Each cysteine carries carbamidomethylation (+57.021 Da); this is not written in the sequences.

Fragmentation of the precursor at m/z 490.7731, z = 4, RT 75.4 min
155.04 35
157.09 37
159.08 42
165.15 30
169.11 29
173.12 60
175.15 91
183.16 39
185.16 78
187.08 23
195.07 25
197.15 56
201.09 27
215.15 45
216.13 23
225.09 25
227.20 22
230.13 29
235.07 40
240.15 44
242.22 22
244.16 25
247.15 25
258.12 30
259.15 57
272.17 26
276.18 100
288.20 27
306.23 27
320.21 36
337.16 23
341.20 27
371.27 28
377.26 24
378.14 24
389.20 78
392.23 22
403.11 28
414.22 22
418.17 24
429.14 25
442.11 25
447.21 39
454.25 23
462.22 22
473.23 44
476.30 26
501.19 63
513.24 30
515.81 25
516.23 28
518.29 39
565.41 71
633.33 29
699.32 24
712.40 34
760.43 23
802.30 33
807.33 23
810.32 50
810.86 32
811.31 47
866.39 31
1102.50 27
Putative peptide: VIKTGELTRTEVDELTR - near certain, 99%
Mods: none | Elemental formula: C83H146N24O30 | Share of listed intensity explained: 27% | Bond coverage: 7 of 16 | Source protein: Uncharacterized protein YbeL (ybeL, P0AAU1) | Residues: 37-53 | Stretches of unproven order: V1-K3, G5-V12
Fragment matches:
157.09: y1-H2O
175.15: y1
185.16: a2
195.07: b2-H2O or y3++
276.18: y2
341.20: b3
371.27: b7++ or y3-H2O
389.20: y3
442.11: b4
518.29: y4
633.33: y5
810.32: y14++

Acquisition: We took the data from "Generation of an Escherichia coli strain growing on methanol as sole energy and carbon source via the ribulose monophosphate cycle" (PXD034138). Taxonomy: Escherichia coli. The sample: material: cells. The protease here was trypsin. Acquisition instrument: Orbitrap Fusion Lumos. Fragment m/z values are accurate only to about 0.5.